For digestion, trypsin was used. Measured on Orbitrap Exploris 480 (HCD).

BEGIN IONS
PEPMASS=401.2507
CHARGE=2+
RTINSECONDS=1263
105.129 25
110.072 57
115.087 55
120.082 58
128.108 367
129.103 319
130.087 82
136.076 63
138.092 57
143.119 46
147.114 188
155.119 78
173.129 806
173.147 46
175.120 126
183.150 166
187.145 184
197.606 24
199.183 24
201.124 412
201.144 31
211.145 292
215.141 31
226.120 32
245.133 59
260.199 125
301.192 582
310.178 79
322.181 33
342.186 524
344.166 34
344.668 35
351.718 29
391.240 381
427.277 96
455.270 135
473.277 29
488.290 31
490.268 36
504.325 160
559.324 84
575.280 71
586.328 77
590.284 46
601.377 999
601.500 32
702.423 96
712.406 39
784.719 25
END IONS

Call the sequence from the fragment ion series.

A neutral mass of 800.487 Da follows from the precursor at m/z 401.2507 with charge 2+.

y ions, from the C-terminus, starting at water plus a proton (19.018):
y1 147.114: +128.096 = K
y2 260.199: +113.085 = L/I
y3 391.240: +131.041 = M
y4 504.325: +113.085 = L/I
y5 601.377: +97.052 = P
y6 702.423: +101.046 = T
Delta (MH+ - last y): 99.07 = V

The peptide assignment is VTPIMIK, for which the calculated mass is 800.483 Da. Caveat: nothing in these steps tells L from I.

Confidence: 99%
Fragment matches:
129.10,y1-18
130.09,y1-17
147.11,y1
173.13,a2
183.15,internal PI-28
201.12,b2
211.15,internal PI
245.13,internal IM
260.20,y2
301.19,y5^2+
342.19,internal PIM
351.72,y6^2+
391.24,y3
455.27,internal PIMI
504.33,y4
601.38,y5
702.42,y6